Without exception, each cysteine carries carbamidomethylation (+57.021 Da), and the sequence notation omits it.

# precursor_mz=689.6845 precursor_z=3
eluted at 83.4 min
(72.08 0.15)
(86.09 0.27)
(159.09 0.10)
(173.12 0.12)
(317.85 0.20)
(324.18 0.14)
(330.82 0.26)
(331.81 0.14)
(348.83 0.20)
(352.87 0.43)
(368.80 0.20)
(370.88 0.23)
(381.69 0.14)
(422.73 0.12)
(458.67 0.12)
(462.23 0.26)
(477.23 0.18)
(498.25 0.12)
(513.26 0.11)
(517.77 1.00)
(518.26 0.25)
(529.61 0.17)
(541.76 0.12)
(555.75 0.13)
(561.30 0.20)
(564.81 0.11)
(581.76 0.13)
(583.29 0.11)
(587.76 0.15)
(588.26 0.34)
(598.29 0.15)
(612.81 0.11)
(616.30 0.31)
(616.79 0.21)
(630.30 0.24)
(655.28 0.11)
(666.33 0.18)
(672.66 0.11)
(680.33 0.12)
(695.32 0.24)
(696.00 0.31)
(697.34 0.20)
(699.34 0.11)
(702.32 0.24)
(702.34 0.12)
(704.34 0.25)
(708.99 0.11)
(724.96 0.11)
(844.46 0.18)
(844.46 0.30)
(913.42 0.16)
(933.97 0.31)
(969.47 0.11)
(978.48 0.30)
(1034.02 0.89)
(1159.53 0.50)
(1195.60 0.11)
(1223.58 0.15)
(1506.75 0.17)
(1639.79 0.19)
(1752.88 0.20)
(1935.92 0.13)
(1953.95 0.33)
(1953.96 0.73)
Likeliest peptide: ISNITDVLSELPSVVWEK with a potassium ion in place of a proton (+37.956 Da); the site is not settled, 30%
Ion assignments:
159.09,W immonium
422.73,y7(2+)
462.23,y3
561.30,y4
844.46,y7
933.97,y16(2+)
1034.02,p(2+)
1195.60,a11
1223.58,b11
1506.75,b14
1639.79,y14
1752.88,y15
1935.92,y17-H2O
1953.96,y17

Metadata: The specimen is from Cuniculiplasma divulgatum. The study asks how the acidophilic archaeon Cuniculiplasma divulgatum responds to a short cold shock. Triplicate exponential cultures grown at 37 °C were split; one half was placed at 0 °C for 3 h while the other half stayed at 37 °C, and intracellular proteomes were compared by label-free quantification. The sample: strain: S5 (JCM 30642T); material: cells; medium: modified DSMZ medium 88. The protease used was trypsin.